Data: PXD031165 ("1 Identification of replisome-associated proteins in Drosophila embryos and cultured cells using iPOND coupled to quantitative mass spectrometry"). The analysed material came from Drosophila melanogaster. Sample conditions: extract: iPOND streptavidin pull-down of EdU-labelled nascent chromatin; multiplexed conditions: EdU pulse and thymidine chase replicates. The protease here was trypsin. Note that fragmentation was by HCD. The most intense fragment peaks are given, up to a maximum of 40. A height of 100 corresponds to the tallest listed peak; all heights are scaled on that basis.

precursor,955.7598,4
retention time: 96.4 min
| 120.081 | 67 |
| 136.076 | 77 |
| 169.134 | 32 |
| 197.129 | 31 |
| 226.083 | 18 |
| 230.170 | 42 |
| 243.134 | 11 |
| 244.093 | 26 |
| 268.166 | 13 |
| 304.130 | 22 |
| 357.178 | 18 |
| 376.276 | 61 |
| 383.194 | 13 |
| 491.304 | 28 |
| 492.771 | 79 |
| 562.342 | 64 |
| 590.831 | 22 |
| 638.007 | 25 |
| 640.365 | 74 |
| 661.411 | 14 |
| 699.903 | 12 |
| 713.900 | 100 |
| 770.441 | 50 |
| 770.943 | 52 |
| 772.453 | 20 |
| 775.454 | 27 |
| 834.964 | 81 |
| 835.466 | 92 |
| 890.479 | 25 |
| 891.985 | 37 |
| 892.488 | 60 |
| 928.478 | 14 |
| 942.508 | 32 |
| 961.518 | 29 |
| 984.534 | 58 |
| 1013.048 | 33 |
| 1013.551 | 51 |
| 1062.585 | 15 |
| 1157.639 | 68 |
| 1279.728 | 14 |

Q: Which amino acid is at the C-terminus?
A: K (lysine).

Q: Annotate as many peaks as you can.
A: {"y1": 376.28, "y2": 491.30, "y3": 562.34, "y4": 661.41, "y5": 775.45, "y6": 890.48, "y7": 961.52, "y9": 1157.64, "b5": 772.45, "b7": 984.53, "b7++": 492.77, "b9++": 590.83, "b10": 1279.73, "b10++": 640.37, "b11++": 713.90, "b12++": 770.44, "b13++": 834.96, "b14++": 891.99, "b16++": 1013.05, "b17++": 1062.59, "int. PV-CO": 169.13, "int. PV": 197.13, "int. EN-H2O": 226.08, "int. LE": 243.13, "int. EN": 244.09, "int. PVA": 268.17, "int. LEN": 357.18, "int. PVAD": 383.19, "imm. F": 120.08, "imm. Y": 136.08, "tag ion": 230.17, "b12++ isotope": 770.94, "b13++ isotope": 835.47, "b14++ isotope": 892.49, "b16++ isotope": 1013.55}

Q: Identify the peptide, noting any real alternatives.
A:
1. [+229.1629]-SAIRDPDPVVFLENELVYGTAFPVADNVADK[+229.1629] [high, 99%]

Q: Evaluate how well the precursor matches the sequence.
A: The calculated m/z equals 955.7607; accordingly, the error equals -0.9 ppm.

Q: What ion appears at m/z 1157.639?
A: It is y9 at m/z 1157.639: the last 9 residues (PVADNVADK), charge 1+.

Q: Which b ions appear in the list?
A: b5, b7, b9, b10, b11, b12, b13, b14, b16 and b17.